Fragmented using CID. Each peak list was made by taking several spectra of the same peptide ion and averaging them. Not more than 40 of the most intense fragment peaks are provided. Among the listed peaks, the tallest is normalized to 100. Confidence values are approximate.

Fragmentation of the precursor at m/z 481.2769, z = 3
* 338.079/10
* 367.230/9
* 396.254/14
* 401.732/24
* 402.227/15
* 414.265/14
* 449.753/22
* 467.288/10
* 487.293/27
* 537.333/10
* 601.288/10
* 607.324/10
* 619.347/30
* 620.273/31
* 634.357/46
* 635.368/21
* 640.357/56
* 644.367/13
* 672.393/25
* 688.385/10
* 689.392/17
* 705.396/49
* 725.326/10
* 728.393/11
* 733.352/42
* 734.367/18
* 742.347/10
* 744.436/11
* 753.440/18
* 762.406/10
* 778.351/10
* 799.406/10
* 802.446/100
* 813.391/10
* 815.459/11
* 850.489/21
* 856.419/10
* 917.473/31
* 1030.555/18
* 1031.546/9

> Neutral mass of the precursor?
Using (m/z − 1.00728) × 3, the mass is 1440.809 Da.

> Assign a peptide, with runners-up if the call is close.
LQGILDPAFSKPR [99%]

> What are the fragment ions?
m/z 487.293: y4
m/z 634.357: y5
m/z 705.396: y6
m/z 802.446: y7
m/z 917.473: y8
m/z 1030.555: y9
m/z 640.357: b6
m/z 635.368: y5+i
m/z 1031.546: y9+i

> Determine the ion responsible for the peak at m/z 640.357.
Peak m/z 640.357 -> b6: the first 6 residues (LQGILD), charge 1+.

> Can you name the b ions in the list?
b6.

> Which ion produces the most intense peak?
The peak at m/z 802.446 is assigned to y7, which represents the last 7 residues (PAFSKPR), charge 1+.

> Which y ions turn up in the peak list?
y4, y5, y6, y7, y8 and y9.